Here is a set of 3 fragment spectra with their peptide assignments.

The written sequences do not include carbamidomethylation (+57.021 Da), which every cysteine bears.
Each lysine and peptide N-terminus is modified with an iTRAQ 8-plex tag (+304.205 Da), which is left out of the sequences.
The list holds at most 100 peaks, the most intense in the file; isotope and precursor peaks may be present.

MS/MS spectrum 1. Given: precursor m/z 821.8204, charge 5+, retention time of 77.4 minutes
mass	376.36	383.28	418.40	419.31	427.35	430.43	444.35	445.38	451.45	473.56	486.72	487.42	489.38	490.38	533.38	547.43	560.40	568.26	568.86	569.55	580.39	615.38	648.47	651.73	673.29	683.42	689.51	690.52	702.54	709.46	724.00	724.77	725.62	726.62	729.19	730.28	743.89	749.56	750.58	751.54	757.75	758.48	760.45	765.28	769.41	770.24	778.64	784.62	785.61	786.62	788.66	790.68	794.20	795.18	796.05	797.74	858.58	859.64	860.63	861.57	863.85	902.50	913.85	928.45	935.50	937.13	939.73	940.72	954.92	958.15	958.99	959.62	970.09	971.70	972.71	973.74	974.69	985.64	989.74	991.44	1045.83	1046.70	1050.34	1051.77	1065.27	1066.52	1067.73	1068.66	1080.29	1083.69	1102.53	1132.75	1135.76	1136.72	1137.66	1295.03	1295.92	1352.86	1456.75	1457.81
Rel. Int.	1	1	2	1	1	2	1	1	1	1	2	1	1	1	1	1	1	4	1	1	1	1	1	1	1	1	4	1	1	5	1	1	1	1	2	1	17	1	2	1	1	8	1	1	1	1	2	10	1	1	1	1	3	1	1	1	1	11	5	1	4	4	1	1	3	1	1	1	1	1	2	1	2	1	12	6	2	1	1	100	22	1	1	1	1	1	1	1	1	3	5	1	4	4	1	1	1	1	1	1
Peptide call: AIAELGIYPAVDPLDSTSRIM[Oxidation]DPNIVGSEHYDVAR
Confidence: 90%
Modified residues: oxidation on M21 | Monoisotopic mass: 4104.0781 Da | Order taken from the database: A1-E4, L5-G6, P9-D12, P13-D22, P23-R35
Fragment assignments: 972.71 = b7 | 859.64 = b6 | 784.62 = b5-H2O | 973.74 = b7 isotope | 860.63 = b6 isotope | 863.85 = y23+++ | 689.51 = b4 | 1135.76 = b8 | 729.19 = y13++ | 430.43 = b6++ | 690.52 = b4 isotope | 785.61 = b5-H2O isotope

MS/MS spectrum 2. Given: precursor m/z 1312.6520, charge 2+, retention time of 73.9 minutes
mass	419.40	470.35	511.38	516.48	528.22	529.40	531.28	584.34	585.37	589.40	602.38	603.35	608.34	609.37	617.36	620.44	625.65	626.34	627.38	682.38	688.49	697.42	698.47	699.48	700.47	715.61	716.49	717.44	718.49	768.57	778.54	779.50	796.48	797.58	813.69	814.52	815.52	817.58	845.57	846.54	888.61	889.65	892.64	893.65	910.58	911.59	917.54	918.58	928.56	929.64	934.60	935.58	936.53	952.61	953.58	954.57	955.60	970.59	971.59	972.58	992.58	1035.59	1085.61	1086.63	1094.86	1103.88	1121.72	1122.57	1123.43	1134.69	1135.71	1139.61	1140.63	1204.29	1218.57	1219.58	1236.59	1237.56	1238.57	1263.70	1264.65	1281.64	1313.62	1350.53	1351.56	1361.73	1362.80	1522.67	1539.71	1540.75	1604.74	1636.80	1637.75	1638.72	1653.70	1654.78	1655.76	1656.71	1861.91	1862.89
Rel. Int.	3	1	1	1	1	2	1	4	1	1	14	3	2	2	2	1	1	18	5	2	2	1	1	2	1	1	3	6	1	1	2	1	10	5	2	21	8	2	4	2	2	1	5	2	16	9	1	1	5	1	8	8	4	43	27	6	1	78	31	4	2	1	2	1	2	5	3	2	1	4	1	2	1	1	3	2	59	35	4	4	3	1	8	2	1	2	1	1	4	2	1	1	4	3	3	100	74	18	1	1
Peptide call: NPPGFAFVEFEDPRDAADAVR
Confidence: 99%
Modified residues: only the fixed ones | Monoisotopic mass: 2623.2974 Da | Order taken from the database: P2-V8, F10-E11, P13-R14, A16-R21
Fragment assignments: 1654.78 = b12 | 970.59 = y9 | 1655.76 = b12 isotope | 952.61 = y9-H2O | 971.59 = y9 isotope | 602.38 = y6 | 717.44 = y7 | 1103.88 = y20++ | 1134.69 = b8 | 1263.70 = b9 | 1637.75 = b12-NH3 | 584.34 = y6-H2O | 1539.71 = b11 | 1638.72 = b12-NH3 isotope | 603.35 = y6 isotope | 419.40 = b1 | 1264.65 = b9 isotope | 1540.75 = b11 isotope | 699.48 = y7-H2O | 1135.71 = b8 isotope | 718.49 = y7 isotope

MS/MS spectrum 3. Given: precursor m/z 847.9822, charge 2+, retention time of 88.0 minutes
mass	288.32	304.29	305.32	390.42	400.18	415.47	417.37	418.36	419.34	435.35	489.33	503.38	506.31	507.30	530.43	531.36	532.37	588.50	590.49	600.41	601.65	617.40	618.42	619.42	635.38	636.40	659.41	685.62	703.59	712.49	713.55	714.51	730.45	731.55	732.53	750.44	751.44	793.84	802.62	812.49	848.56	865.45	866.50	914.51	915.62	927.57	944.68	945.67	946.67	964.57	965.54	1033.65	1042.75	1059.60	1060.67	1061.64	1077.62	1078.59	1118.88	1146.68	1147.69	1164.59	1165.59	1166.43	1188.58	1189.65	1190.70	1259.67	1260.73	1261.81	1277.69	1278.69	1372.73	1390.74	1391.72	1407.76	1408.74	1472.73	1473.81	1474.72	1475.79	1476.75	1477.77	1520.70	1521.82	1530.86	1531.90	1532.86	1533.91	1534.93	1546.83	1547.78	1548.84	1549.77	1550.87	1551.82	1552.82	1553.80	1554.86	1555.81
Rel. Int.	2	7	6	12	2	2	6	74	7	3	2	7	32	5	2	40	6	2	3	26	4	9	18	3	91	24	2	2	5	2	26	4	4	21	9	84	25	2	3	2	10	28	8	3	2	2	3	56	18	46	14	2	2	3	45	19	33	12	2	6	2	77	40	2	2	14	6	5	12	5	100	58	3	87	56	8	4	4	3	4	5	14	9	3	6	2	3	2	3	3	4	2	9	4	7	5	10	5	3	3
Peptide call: LLSLVDDEAFIR
Confidence: 99%
Modified residues: only the fixed ones | Monoisotopic mass: 1693.9557 Da | Order taken from the database: I11-R12
Fragment assignments: 1277.69 = y11 | 635.38 = y5 | 750.44 = y6 | 1164.59 = y10 | 418.36 = b1 | 1278.69 = y11 isotope | 945.67 = b6 | 964.57 = y8 | 1060.67 = b7 | 531.36 = b2 | 1165.59 = y10 isotope | 1077.62 = y9 | 506.31 = y4 | 865.45 = y7 | 713.55 = b4-H2O | 600.41 = b3-H2O | 751.44 = y6 isotope | 636.40 = y5 isotope | 731.55 = b4 | 1061.64 = b7 isotope | 946.67 = b6 isotope | 618.42 = b3 | 965.54 = y8 isotope | 1189.65 = b8 | 1260.73 = b9 | 390.42 = a1 | 1078.59 = y9 isotope | 617.40 = y5-H2O | 732.53 = b4 isotope | 1407.76 = b10 | 866.50 = y7 isotope | 503.38 = a2 | 419.34 = b1 isotope | 532.37 = b2 isotope | 1190.70 = b8 isotope | 417.37 = y3-H2O | 1146.68 = y10-H2O | 507.30 = y4 isotope | 1261.81 = b9 isotope | 1259.67 = y11-H2O | 703.59 = a4 | 1408.74 = b10 isotope | 802.62 = a5 | 590.49 = a3 | 619.42 = b3 isotope | 435.35 = y3 | 1059.60 = y9-H2O | 489.33 = y4-NH3 | 1042.75 = b7-H2O | 288.32 = y2

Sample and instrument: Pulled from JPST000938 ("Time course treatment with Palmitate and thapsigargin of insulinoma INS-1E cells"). Derived from Rattus rattus. Recorded for this sample: material: INS-1E insulinoma cells; strain: INS-1E. Digestion protease: trypsin. Spectra were acquired by CID fragmentation; the instrument was LTQ Orbitrap Velos. Fragment masses are of low resolution, good to about 0.5 m/z.